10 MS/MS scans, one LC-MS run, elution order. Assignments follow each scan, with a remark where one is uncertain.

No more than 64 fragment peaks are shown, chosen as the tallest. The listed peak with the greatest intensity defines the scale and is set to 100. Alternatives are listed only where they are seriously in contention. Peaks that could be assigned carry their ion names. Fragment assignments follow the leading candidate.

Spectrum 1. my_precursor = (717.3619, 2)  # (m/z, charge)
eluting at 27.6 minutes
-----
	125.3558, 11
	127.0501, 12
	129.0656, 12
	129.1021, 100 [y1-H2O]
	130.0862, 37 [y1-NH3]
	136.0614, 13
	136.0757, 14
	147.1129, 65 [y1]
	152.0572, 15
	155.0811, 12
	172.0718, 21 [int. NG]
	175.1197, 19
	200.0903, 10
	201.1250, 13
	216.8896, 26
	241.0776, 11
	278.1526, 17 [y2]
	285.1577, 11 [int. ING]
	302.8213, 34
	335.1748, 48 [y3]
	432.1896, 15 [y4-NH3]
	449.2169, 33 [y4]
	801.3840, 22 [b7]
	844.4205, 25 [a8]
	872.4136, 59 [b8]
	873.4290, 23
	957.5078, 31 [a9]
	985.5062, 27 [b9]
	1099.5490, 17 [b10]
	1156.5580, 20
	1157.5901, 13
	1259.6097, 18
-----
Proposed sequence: NTRETAQAINGMK
Estimated confidence: almost certain, 99%
Theoretical neutral mass: 1432.7093 Da; Precursor neutral mass: 1432.709 Da; Order not fixed by the main ion series: N1-Q7

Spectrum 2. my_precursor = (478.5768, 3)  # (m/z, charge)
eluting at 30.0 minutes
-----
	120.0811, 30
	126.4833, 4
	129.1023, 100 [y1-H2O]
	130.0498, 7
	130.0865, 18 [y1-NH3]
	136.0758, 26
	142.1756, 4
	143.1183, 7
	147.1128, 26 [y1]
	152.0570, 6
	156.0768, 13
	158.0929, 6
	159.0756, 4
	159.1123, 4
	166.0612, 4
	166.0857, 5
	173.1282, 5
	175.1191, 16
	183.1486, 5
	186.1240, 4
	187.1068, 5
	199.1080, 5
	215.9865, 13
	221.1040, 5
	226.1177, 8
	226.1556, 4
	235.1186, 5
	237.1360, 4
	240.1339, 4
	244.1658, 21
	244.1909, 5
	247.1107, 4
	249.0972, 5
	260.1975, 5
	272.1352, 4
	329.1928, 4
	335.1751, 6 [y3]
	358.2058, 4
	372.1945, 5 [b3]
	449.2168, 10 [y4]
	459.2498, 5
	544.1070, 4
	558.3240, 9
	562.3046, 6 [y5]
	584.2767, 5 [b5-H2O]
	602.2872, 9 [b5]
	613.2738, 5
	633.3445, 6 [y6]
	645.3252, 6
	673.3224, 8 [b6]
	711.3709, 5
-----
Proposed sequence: NTRETAQAINGMK
Estimated confidence: almost certain, 99%
Theoretical neutral mass: 1432.7093 Da; Precursor neutral mass: 1432.709 Da; Order not fixed by the main ion series: N1-R3, E4-T5, G11-M12

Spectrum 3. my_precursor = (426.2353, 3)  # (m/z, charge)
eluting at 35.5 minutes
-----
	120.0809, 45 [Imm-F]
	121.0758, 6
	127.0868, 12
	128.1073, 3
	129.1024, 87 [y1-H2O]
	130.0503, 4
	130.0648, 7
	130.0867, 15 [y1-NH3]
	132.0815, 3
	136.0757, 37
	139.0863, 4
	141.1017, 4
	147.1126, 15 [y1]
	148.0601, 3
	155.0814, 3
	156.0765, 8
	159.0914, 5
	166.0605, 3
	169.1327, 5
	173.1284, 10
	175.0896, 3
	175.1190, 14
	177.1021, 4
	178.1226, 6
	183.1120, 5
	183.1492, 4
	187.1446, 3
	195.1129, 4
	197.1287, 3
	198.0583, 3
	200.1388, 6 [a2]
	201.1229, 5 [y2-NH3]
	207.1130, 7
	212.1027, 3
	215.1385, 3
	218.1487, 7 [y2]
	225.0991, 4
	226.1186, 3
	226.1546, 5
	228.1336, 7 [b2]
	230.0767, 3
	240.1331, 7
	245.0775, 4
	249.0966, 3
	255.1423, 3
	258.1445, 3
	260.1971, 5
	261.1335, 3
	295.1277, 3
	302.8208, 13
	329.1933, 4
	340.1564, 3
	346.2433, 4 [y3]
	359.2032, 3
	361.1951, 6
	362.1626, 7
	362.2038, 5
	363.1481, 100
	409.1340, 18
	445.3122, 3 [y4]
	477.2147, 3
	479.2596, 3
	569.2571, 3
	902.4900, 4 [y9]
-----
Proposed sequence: VQFGGDEVVKAK
Estimated confidence: more likely than not, 75%
Precursor neutral mass: 1275.684 Da

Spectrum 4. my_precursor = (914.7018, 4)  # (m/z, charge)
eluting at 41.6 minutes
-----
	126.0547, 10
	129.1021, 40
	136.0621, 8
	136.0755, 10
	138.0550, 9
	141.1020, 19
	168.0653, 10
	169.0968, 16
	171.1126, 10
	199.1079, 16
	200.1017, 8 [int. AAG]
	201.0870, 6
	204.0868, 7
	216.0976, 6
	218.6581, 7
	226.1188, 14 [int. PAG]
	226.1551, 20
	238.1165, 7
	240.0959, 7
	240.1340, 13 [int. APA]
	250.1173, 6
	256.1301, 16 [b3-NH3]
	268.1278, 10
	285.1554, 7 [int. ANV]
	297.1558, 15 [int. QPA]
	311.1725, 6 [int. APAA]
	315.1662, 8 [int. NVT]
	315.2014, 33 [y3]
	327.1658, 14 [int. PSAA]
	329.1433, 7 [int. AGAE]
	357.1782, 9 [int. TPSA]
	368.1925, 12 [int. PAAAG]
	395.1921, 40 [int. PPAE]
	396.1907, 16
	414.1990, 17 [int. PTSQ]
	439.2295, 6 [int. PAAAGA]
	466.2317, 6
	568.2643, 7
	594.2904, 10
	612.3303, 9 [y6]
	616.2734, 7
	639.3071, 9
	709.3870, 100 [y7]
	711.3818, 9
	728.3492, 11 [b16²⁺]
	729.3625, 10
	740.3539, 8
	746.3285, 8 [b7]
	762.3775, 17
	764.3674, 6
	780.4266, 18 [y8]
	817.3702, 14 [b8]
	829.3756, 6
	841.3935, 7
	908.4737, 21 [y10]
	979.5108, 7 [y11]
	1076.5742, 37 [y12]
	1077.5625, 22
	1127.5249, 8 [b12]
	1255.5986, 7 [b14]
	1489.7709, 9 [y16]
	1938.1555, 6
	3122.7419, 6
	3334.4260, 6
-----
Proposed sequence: SGKQTEDAPAAAGAEAANVTPSAAPTSQPAGAAPPAEPKA
Estimated confidence: highly likely, 90%
Theoretical neutral mass: 3654.7762 Da; Precursor neutral mass: 3654.778 Da; Order not fixed by the main ion series: S1-D7, P9-A12, G13-A14, E15-A16, A17-A24, P25-Q28, G31-A32, P35-E37, P38-A40

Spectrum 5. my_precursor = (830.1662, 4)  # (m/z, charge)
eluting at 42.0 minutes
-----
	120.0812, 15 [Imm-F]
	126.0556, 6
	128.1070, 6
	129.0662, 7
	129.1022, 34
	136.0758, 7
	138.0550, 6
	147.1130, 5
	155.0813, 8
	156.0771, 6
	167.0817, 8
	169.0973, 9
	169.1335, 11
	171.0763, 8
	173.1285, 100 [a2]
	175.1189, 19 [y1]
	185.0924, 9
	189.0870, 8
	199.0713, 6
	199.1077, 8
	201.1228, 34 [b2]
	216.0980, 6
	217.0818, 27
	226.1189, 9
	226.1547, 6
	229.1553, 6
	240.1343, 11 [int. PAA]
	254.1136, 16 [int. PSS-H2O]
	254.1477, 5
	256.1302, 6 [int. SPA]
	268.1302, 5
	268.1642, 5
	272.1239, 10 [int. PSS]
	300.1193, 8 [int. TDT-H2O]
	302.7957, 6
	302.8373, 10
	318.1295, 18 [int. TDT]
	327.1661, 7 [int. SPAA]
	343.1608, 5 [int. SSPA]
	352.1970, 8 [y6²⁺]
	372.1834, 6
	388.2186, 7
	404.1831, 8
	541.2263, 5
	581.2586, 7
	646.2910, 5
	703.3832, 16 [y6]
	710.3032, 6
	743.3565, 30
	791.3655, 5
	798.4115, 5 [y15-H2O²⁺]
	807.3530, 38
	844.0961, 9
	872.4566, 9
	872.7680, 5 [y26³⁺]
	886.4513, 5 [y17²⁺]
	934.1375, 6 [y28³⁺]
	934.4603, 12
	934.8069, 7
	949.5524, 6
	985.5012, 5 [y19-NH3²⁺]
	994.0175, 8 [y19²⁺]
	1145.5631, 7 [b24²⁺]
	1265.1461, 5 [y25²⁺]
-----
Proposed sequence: TVTDTPSSPAASTDSKASPFGGARPIDTAARER
Estimated confidence: highly likely, 90%
Theoretical neutral mass: 3316.6284 Da; Precursor neutral mass: 3316.636 Da; Order not fixed by the main ion series: T1-V2, T3-T5, P6-S7, P9-D14, S15-K16, A17-R24, P25-D27, T28-E32

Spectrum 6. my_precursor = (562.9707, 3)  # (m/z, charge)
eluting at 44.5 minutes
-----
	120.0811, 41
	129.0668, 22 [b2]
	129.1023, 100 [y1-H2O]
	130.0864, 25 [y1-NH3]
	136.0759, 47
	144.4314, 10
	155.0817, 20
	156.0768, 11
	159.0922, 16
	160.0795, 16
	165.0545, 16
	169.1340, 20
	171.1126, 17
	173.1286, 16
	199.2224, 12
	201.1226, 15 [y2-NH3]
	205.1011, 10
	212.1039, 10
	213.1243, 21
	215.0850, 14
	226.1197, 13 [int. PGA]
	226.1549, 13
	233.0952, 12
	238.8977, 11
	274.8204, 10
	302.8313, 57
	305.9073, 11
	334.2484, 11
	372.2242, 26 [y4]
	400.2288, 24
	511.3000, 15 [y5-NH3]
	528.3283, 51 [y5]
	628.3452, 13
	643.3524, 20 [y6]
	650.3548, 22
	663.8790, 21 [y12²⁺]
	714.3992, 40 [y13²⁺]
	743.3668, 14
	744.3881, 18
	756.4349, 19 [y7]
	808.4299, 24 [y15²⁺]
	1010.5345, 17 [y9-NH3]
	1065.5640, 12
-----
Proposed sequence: AGMTTVVRDLDRPGAK
Estimated confidence: almost certain, 99%
Theoretical neutral mass: 1685.8883 Da; Precursor neutral mass: 1685.890 Da; Order not fixed by the main ion series: T5-D9, P13-K16

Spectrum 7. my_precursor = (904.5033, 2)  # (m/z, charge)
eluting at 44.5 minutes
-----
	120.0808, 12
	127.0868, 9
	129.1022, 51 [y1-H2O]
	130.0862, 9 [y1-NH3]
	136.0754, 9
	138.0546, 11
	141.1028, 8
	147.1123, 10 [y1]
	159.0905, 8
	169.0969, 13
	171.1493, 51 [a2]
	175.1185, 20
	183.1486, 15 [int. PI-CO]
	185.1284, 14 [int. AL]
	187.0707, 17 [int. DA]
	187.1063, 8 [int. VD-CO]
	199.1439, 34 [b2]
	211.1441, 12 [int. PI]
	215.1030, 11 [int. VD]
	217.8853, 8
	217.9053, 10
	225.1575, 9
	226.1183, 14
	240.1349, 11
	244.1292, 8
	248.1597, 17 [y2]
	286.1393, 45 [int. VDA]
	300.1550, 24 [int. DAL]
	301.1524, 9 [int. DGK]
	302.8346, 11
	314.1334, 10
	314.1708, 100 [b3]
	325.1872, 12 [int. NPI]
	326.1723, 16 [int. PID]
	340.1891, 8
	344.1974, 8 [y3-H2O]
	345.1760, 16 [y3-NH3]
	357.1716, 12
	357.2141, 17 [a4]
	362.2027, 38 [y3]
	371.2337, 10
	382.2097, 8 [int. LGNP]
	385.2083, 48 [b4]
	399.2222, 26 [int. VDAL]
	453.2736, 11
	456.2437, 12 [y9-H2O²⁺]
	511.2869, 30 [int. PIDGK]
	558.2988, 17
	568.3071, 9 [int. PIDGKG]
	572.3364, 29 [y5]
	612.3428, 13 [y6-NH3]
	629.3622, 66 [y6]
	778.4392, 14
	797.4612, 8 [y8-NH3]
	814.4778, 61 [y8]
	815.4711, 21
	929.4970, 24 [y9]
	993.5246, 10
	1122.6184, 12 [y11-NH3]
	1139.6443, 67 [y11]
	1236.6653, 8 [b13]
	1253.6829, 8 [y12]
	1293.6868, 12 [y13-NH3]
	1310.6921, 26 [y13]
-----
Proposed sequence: VVDALGNPIDGKGPINTK
Estimated confidence: almost certain, 99%
Theoretical neutral mass: 1806.9840 Da; Precursor neutral mass: 1806.992 Da; Order not fixed by the main ion series: P8-I9, G11-K12, P14-I15

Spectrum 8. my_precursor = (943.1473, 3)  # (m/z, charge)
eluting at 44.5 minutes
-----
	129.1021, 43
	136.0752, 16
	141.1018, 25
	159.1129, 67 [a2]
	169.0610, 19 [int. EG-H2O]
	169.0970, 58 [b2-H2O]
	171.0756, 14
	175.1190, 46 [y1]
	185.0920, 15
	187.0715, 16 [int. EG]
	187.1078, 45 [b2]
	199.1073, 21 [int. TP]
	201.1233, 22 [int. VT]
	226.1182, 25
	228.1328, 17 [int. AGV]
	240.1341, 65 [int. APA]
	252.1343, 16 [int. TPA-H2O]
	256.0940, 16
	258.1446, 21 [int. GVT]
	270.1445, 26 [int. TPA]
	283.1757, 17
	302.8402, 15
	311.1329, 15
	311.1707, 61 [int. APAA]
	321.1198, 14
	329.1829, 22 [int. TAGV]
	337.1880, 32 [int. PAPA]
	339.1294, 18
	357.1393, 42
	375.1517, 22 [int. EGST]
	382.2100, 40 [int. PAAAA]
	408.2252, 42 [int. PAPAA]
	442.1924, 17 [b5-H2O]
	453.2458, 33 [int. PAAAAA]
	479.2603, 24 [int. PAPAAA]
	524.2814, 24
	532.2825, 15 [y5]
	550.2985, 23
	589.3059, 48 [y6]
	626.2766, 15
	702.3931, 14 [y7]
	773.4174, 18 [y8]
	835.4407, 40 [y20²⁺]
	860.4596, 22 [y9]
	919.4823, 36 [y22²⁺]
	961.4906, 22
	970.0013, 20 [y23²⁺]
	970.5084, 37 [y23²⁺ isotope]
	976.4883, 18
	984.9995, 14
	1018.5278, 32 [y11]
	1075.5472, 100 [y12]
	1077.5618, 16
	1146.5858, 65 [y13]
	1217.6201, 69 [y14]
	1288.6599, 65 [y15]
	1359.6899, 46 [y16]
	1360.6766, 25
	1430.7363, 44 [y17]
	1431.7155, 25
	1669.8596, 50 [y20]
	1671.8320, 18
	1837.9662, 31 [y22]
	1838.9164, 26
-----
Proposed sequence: SVEGSTTAGVTPAPAAAAAAAGGTSAIGGGKDR
Estimated confidence: almost certain, 99%
Theoretical neutral mass: 2826.4108 Da; Precursor neutral mass: 2826.420 Da; Order not fixed by the main ion series: S1-V2, E3-V10, P12-A13, P14-A16, G23-T24, G29-D32

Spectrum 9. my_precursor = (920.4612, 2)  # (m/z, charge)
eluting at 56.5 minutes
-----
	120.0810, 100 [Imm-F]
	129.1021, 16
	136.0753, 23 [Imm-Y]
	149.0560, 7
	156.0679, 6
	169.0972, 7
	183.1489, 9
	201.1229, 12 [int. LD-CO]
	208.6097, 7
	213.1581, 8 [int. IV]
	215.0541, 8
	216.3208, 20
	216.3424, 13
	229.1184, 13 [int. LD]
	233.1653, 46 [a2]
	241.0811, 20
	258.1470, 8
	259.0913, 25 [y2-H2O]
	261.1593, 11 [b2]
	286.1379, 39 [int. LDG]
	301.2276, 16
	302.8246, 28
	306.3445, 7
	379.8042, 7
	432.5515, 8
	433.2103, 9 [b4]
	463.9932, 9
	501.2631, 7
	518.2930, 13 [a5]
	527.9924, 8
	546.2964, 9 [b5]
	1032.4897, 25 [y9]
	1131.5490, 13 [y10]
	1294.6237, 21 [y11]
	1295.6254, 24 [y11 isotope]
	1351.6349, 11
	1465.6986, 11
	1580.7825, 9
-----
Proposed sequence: FLDGLYVSERGNIVEE
Estimated confidence: highly likely, 90%
Theoretical neutral mass: 1838.9050 Da; Precursor neutral mass: 1838.908 Da; Order not fixed by the main ion series: F1-L2, D3-G4, S8-E16

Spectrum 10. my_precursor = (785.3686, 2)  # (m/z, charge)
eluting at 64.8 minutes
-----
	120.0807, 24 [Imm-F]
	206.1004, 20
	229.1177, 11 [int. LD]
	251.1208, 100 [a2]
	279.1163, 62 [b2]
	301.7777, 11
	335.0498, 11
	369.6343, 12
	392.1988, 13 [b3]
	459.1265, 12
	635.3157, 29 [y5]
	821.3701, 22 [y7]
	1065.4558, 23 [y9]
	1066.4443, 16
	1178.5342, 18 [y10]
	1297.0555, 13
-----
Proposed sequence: MFILDEADEMLSR
Estimated confidence: highly likely, 90%
Theoretical neutral mass: 1568.7215 Da; Precursor neutral mass: 1568.723 Da; Order not fixed by the main ion series: M1-F2, D5-E6, A7-D8, E9-R13

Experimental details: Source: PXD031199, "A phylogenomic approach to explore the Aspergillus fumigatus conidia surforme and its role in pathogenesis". Sample details: material: conidial surface peptides (trypsin shaving); medium: potato dextrose agar. Enzyme used for proteolysis: trypsin. Recorded on Q Exactive HF.